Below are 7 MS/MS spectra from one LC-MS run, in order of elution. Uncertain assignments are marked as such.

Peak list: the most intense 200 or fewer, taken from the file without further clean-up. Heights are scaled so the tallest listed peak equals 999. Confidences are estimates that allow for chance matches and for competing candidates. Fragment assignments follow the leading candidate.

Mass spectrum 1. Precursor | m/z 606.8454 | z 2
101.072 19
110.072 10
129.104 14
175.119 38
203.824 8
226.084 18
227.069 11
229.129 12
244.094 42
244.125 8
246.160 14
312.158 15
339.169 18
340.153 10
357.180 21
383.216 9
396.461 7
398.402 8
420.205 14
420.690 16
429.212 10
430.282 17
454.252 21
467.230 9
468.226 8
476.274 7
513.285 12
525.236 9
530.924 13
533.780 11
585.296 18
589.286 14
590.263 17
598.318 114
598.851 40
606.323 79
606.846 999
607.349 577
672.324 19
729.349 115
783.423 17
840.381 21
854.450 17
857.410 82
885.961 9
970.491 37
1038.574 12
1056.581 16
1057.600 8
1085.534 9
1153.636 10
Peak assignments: 175.12 [y1], 246.16 [y2], 430.28 [y4], 1056.58 [y10], 783.42 [b7], 854.45 [b8], 1038.57 [b10], 229.13 [y2-NH3], 606.85 [precursor^2], 101.07 [immonium Q], 607.35 [precursor^2 iso1]
Shortlist:
1) RLAANQEAIAR (90%)
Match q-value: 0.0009 | Stretches of unproven order: L2-E7
Another precursor seems to contribute: QDIQGSMAHAR (2+, m/z 607.29): 244.09 [b2], 357.18 [b3], 383.22 [y3], 454.25 [y4], 585.30 [y5], 672.32 [y6], 729.35 [y7], 857.41 [y8], 970.49 [y9]

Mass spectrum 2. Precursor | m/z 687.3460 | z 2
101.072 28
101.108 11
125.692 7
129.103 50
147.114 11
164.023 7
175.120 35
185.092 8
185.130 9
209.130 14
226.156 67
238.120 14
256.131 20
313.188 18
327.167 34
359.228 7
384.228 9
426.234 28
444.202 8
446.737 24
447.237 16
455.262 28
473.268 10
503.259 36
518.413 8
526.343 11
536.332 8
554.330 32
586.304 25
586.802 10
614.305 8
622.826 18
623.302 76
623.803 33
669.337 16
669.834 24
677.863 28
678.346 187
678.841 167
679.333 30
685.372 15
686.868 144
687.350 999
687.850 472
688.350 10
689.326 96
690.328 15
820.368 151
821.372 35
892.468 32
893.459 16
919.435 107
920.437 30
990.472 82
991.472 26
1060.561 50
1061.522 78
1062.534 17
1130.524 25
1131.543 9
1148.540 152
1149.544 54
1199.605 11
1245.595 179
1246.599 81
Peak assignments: 175.12 [y1], 503.26 [y5], 689.33 [y7], 820.37 [y8], 919.44 [y9], 990.47 [y10], 1061.52 [y11], 1148.54 [y12], 1245.60 [y13], 623.30 [y13^2], 226.16 [b2], 313.19 [b3], 384.23 [b4], 455.26 [b5], 554.33 [b6], 685.37 [b7], 1130.52 [y12-H2O], 209.13 [b2-NH3], 101.11 [a1], 678.35 [precursor-H2O^2], 687.35 [precursor^2], 185.09 [internal-PS], 238.12 [internal-PSA-H2O], 256.13 [internal-PSA], 327.17 [internal-PSAA], 426.23 [internal-PSAAV], 623.80 [y13^2 iso1], 687.85 [precursor^2 iso1], 688.35 [precursor^2 iso2], 690.33 [y7 iso1], 821.37 [y8 iso1], 920.44 [y9 iso1], 991.47 [y10 iso1], 1062.53 [y11 iso1], 1149.54 [y12 iso1], 1246.60 [y13 iso1]
Shortlist:
1) KPSAAVMGEGAAER (99%)
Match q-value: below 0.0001 | Stretches of unproven order: G8-E9, G10-E13

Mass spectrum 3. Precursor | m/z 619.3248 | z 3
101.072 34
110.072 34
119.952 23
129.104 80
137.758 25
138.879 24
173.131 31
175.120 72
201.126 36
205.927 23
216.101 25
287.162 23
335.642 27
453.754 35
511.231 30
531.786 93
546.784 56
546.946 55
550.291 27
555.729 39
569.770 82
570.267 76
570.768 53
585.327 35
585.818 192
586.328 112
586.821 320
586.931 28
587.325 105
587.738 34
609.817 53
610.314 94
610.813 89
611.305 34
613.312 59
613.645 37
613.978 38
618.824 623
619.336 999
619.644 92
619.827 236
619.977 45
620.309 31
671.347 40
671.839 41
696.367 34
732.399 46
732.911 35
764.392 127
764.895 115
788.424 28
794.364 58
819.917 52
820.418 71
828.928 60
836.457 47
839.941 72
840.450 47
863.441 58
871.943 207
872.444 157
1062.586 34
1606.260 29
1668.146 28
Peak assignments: 175.12 [y1], 550.29 [y9^2], 671.35 [y11^2], 764.39 [y13^2], 871.94 [y15^2], 201.13 [b2], 732.40 [y13-CH4SO^2], 819.92 [y14-NH3^2], 839.94 [y15-CH4SO^2], 863.44 [y15-NH3^2], 609.82 [b11-NH3^2], 173.13 [a2], 613.31 [precursor-H2O^3], 101.07 [immonium Q], 110.07 [immonium H], 613.65 [precursor-H2O^3 iso1], 613.98 [precursor-H2O^3 iso2], 764.90 [y13^2 iso1], 820.42 [y14-NH3^2 iso1], 840.45 [y15-CH4SO^2 iso1], 872.44 [y15^2 iso1]
Shortlist:
1) ISQSVNQHEVLNM[+15.9949]GKR (90%)
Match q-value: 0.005 | Stretches of unproven order: S4-V5, N6-Q7, H8-K15

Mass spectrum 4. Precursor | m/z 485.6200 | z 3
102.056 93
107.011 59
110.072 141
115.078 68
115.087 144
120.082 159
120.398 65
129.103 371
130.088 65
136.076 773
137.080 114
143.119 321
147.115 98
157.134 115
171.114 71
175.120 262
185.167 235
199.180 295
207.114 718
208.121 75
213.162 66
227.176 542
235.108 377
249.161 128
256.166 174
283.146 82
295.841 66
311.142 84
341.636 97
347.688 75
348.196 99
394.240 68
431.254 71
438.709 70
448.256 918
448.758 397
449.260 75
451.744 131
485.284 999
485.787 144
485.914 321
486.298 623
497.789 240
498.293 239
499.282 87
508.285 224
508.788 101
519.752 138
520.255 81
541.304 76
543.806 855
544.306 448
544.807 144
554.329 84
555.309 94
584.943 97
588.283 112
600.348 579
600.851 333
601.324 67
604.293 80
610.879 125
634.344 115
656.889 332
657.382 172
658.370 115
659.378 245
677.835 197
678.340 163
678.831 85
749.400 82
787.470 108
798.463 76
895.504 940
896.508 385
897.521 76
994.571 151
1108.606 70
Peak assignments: 147.12 [y1], 541.30 [y5], 798.46 [y7], 895.50 [y8], 448.26 [y8^2], 994.57 [y9], 497.79 [y9^2], 554.33 [y10^2], 610.88 [y11^2], 235.11 [b2], 348.20 [b3], 129.10 [y1-H2O], 130.09 [y1-NH3], 207.11 [a2], 102.06 [immonium E], 136.08 [immonium Y], 137.08 [immonium Y iso1], 448.76 [y8^2 iso1], 449.26 [y8^2 iso2], 498.29 [y9^2 iso1], 896.51 [y8 iso1]
Shortlist:
1) AYILVPTRPPAEK (99%)
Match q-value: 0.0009 | Stretches of unproven order: A1-Y2, T7-R8, P9-E12

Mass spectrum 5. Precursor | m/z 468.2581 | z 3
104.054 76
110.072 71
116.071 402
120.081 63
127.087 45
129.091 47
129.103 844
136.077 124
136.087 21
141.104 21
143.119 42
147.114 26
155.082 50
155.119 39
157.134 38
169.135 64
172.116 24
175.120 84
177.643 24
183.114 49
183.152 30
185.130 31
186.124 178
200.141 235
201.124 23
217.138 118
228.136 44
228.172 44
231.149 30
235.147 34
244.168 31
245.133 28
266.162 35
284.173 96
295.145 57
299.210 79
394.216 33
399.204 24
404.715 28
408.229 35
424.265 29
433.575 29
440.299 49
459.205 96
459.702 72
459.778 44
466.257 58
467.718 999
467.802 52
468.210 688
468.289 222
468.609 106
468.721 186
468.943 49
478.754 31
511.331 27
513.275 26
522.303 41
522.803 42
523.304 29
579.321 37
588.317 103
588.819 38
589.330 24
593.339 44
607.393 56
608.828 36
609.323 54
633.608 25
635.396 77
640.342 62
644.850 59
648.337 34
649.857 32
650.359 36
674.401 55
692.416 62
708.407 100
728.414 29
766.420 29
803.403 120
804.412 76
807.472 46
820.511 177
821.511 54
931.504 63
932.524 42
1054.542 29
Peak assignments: 147.11 [y1], 284.17 [y2], 399.20 [y3], 640.34 [y5], 803.40 [y6], 931.50 [y7], 466.26 [y7^2], 522.80 [y8^2], 588.32 [y9^2], 228.14 [b2], 129.10 [y1-H2O], 266.16 [y2-H2O], 579.32 [y9-H2O^2], 200.14 [a2], 104.05 [immonium M], 110.07 [immonium H], 136.08 [immonium Y], 523.30 [y8^2 iso1], 588.82 [y9^2 iso1], 804.41 [y6 iso1]
Shortlist:
1) NLMIKYIQDHK (99%)
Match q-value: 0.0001 | Stretches of unproven order: N1-L2, I7-Q8
Another precursor seems to contribute: KVFFLGKP (2+, m/z 468.29): 116.07 [y1], 228.17 [b2], 244.17 [y2], 635.40 [b5], 692.42 [b6], 708.41 [y6], 820.51 [b7]

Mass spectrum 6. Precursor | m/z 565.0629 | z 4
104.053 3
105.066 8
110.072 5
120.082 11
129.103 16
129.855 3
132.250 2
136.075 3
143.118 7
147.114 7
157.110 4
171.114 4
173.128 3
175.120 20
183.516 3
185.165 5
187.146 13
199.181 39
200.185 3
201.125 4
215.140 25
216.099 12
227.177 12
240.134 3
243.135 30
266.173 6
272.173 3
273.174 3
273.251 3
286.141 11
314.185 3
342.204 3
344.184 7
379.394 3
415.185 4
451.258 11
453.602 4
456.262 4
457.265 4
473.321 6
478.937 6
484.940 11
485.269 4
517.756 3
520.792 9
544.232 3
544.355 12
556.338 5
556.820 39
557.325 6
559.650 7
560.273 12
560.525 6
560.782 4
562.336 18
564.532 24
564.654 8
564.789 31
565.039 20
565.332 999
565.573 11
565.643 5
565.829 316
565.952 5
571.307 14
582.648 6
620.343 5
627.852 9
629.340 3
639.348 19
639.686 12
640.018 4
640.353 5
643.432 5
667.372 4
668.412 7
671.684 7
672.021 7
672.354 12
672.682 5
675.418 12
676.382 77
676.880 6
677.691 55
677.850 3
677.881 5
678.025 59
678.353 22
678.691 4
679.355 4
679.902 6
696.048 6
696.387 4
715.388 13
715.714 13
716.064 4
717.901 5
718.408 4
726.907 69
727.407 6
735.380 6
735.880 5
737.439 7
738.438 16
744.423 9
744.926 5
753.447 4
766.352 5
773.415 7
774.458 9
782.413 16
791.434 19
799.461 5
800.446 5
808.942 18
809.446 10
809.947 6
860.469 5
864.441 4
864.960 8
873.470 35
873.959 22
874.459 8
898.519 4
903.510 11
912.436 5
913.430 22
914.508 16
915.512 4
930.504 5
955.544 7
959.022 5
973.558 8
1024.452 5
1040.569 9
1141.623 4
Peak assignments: 175.12 [y1], 562.34 [y5], 675.42 [y6], 679.90 [y12^2], 453.60 [y12^3], 744.42 [y13^2], 808.94 [y14^2], 873.47 [y15^2], 582.65 [y15^3], 620.34 [y16^3], 639.35 [y17^3], 677.69 [y18^3], 715.39 [y19^3], 227.18 [b2], 342.20 [b3], 157.11 [y1-H2O], 864.96 [y15-NH3^2], 199.18 [a2], 286.14 [internal-LDG], 415.19 [internal-DGLE], 200.19 [a2 iso1], 639.69 [y17^3 iso1], 640.02 [y17^3 iso2], 640.35 [y17^3 iso3], 678.03 [y18^3 iso1], 678.35 [y18^3 iso2], 678.69 [y18^3 iso3], 744.93 [y13^2 iso1], 809.45 [y14^2 iso1], 809.95 [y14^2 iso2]
Shortlist:
1) LLDGLEEEARAEQKIGTTKR (99%)
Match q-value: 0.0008 | Stretches of unproven order: A9-K14, G16-K19
Another precursor seems to contribute: RLVGLEMVGR (2+, m/z 565.33): 668.41 [b6], 860.47 [y8], 898.52 [b8], 955.54 [b9], 973.56 [y9]

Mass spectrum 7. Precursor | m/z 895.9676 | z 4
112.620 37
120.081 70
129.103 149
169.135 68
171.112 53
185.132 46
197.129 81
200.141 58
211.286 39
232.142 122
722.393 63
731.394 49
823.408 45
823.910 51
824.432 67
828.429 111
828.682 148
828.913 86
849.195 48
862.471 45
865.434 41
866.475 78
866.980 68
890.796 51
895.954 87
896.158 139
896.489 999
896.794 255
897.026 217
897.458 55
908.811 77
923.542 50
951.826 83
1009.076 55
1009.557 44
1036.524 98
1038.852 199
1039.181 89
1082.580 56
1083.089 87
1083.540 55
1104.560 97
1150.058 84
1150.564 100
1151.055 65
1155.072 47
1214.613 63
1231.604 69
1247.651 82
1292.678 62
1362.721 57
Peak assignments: 232.14 [y2], 722.39 [y6], 731.39 [y14^2], 866.48 [y17^2], 1009.08 [y20^2], 1082.58 [y21^2], 171.11 [b2], 120.08 [immonium F], 866.98 [y17^2 iso1], 1083.09 [y21^2 iso1]
Shortlist:
1) VATPVFDGATEDDVFATLAKAGLPEGGKTVLYDGR (60%)

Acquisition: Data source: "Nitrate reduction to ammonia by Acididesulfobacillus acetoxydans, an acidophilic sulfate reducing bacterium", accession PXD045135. Sample: Acididesulfobacillus acetoxydans. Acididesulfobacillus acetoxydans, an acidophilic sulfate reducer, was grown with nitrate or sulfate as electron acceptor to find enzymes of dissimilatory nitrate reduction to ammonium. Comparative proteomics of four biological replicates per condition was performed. Cells sonicated, proteins reduced, alkylated, captured by protein aggregation capture, trypsin digested, C8 cleanup; nanoLC EASY-nLC1000 C18 50 min gradient, Orbitrap Exploris 480 DDA, MaxQuant LFQ. Sample conditions: strain: DSM 29876; material: cells; medium: anoxic basal medium with glycerol and yeast extract; time: mid-exponential phase; treatment: sulfate as electron acceptor (20 mM sulfate). The digestion used trypsin. Mass spectrometer Orbitrap Exploris 480, fragmentation HCD.